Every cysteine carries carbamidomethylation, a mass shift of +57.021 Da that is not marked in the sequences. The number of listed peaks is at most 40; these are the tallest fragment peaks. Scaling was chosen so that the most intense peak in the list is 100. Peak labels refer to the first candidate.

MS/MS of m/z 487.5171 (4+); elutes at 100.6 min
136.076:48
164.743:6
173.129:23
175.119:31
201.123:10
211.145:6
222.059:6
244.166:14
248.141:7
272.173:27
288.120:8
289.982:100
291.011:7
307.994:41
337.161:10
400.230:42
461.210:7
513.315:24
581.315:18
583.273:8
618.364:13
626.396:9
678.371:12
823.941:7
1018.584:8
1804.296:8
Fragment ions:
y1 +R: 175.119
y2 +P: 272.173
y3 +Q: 400.230
y4 +I: 513.315
y5 +L: 626.396
b3 +AQH: 337.161
b5 +VM(ox): 583.273
Proposed peptides:
  AQHVM(ox)PGKEVLDLIQPR (confidence 0.90)
Mods: oxidation on M5; Elemental formula: C85H143N25O25S; Calculated mass: 1946.0408 Da; Mass error: -0.8 ppm; Intensity explained: 30%; Taxon: Leishmania tarentolae

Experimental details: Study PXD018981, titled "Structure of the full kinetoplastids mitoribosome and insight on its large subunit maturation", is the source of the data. The study covers Leishmania tarentolae and Trypanosoma cruzi cruzi. Digestion of the proteins employed trypsin. Fragmentation: HCD; instrument: Q Exactive.